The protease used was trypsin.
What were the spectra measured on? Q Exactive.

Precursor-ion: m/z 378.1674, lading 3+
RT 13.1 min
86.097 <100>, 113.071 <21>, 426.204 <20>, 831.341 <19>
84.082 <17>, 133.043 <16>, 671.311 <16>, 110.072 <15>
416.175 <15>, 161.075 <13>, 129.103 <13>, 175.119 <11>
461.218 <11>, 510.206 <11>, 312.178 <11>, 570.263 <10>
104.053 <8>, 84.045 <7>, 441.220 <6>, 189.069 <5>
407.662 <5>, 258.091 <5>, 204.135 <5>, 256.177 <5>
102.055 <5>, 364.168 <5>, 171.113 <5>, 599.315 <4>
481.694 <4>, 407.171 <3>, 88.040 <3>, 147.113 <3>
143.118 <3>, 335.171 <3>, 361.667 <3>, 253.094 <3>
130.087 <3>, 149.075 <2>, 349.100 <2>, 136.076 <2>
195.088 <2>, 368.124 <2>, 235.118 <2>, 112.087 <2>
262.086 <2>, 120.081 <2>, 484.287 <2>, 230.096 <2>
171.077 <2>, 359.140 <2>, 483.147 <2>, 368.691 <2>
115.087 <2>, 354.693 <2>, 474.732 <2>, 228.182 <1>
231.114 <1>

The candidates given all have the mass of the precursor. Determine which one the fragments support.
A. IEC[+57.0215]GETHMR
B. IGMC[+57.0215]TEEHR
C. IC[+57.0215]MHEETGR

The peptide is IGMC[+57.0215]TEEHR (B). In terms of matched b and y ions, the counts are 2 for A, 10 for B and 2 for C.

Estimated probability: 99%
Matched peaks: [(175.119, "y1"), (312.178, "y2"), (441.220, "y3"), (570.263, "y4"), (671.311, "y5"), (831.341, "y6"), (416.175, "y6^2"), (481.694, "y7^2"), (510.206, "y8^2"), (171.113, "b2"), (407.171, "y6-H2O^2"), (407.662, "y6-NH3^2"), (143.118, "a2"), (161.075, "GM-CO internal"), (189.069, "GM internal"), (262.086, "C[+57.0215]T internal"), (349.100, "GMC[+57.0215] internal"), (84.045, "E-H2O immonium"), (86.097, "L/I immonium"), (102.055, "E immonium"), (104.053, "M immonium"), (110.072, "H immonium"), (112.087, "R-NH3 immonium"), (133.043, "C(cam) immonium")]